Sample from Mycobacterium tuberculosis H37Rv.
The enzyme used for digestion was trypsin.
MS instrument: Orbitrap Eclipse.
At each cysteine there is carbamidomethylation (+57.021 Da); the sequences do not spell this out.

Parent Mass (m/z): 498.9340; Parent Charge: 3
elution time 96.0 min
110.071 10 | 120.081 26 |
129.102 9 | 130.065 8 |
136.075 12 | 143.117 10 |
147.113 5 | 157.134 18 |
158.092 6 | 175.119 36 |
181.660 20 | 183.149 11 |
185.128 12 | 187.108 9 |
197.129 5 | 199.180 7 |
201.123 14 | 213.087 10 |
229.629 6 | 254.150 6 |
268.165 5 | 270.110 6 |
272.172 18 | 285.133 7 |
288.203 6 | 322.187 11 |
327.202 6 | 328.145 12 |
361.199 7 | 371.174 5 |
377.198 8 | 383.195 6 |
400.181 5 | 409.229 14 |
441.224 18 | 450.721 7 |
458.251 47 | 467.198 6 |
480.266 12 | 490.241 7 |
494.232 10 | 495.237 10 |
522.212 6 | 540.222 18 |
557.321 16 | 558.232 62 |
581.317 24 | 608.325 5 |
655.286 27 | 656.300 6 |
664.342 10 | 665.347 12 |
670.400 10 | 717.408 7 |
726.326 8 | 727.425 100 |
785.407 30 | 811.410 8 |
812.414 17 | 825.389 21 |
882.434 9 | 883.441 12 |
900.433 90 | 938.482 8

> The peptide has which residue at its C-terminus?
That is arginine (R).

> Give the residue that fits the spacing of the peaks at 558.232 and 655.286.
Peak-to-peak difference 97.054; matches proline (P), residue mass 97.053.

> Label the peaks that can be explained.
  110.07 imm(H)
  120.08 imm(F)
  158.09 y1-17
  175.12 y1
  197.13 internal VP
  213.09 internal DP
  229.63 y3^2
  268.17 internal PIG
  285.13 b2
  328.15 b6^2
  361.20 y2
  383.20 internal DPIG
  441.22 y3-17
  458.25 y3
  540.22 b5-18
  557.32 y4
  558.23 b5
  655.29 b6
  670.40 y5
  727.43 y6
  825.39 b8
  938.48 b9

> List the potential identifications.
HFASDPIGLVPWR
Probability correct: 99%